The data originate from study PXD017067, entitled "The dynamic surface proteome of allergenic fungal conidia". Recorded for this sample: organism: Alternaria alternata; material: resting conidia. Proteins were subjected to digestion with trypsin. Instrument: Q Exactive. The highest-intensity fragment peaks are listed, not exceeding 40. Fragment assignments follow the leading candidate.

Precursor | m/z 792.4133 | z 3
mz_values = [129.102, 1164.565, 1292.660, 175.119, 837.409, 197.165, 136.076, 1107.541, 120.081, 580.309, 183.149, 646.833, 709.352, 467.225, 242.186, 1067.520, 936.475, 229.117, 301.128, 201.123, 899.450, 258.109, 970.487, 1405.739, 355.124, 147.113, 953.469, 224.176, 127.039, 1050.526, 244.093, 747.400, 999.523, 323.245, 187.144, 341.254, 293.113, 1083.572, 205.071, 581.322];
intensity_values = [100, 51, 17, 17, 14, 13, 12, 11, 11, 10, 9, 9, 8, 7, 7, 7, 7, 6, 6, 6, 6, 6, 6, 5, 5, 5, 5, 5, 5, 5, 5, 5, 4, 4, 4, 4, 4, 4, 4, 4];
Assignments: 175.119 is y1 | 467.225 is y3 | 580.309 is y4 | 709.352 is y5 | 837.409 is y6 | 936.475 is y7 | 1050.526 is y8 | 1107.541 is y9 | 1164.565 is y10 | 1292.660 is y11 | 646.833 is y11(2+) | 1405.739 is y12 | 953.469 is y17(2+) | 1067.520 is y19(2+) | 242.186 is b2 | 341.254 is b3 | 899.450 is b8 | 970.487 is b9 | 1083.572 is b10 | 224.176 is b2-H2O | 323.245 is b3-H2O | 201.123 is internal-VE-CO | 229.117 is internal-VE | 244.093 is internal-EN | 258.109 is internal-QE | 293.113 is internal-YE | 136.076 is immonium Y
First choice: KIVEENADALKGGNVQELYER - 99%
Mods: none | Theoretical neutral mass: 2374.2129 Da | Error: +2.2 ppm | Matched intensity: 59% | Bonds covered: 15 of 20 | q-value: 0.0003 | Precursor neutral mass: 2374.218 Da